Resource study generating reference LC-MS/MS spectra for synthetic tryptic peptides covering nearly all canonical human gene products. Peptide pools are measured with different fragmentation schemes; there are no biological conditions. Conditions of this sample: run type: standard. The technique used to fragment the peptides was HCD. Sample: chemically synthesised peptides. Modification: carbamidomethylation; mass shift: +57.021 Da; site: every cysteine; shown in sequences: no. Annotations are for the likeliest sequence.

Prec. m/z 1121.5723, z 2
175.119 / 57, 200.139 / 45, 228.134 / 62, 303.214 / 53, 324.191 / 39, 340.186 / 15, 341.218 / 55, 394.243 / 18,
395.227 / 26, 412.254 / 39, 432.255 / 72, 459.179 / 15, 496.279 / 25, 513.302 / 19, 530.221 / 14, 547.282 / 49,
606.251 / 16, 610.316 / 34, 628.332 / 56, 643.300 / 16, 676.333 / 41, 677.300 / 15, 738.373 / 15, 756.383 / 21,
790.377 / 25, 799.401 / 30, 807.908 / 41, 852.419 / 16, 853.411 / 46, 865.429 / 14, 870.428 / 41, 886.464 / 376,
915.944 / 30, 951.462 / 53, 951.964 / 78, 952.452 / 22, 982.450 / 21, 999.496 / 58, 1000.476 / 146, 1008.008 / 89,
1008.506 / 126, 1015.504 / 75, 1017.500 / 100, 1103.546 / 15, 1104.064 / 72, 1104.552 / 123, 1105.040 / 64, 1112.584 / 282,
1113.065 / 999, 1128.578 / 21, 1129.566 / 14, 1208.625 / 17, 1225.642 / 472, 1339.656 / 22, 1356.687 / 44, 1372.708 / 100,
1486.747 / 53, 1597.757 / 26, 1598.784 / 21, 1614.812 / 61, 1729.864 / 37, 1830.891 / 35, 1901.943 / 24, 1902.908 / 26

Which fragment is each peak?
175.119: y1 +R
303.214: y2 +K
432.255: y3 +E
547.282: y4 +D
676.333: y5 +E
886.464: y7 +PI
1015.504: y8 +E
1128.578: y9 +L
1225.642: y10 +P
1372.708: y11 +F
1486.747: y12 +N
1614.812: y13 +Q
807.908: y13^2+
1729.864: y14 +D
865.429: y14^2+
1830.891: y15 +T
915.944: y15^2+
1901.943: y16 +A
951.462: y16^2+
1008.008: y17^2+ +L
228.134: b2 +QV
341.218: b3 +L
412.254: b4 +A
513.302: b5 +T
628.332: b6 +D
756.383: b7 +Q
870.428: b8 +N
1017.500: b9 +F
1356.687: b12 +PLE
1208.625: y10-NH3
799.401: y13-NH3^2+
324.191: b3-NH3
394.243: b4-H2O
395.227: b4-NH3
496.279: b5-NH3
610.316: b6-H2O
738.373: b7-H2O
852.419: b8-H2O
853.411: b8-NH3
999.496: b9-H2O
1000.476: b9-NH3
1339.656: b12-NH3
200.139: a2
1113.065: parent-NH3^2+
340.186: internal PLE
459.179: internal TDQN
951.964: y16^2+ isotope
1008.506: y17^2+ isotope

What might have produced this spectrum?
  QVLATDQNFPLEPIEDEKR - near certain

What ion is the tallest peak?
You are looking at parent-NH3^2+ at m/z 1113.065, which corresponds to the whole peptide after loss of ammonia.

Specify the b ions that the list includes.
b2, b3, b4, b5, b6, b7, b8, b9 and b12.

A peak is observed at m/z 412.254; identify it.
m/z 412.254 is assigned as b4, that is, the first 4 residues (QVLA), charge 1+.

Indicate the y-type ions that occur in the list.
y1, y2, y3, y4, y5, y7, y8, y9, y10, y11, y12, y13, y14, y15, y16 and y17.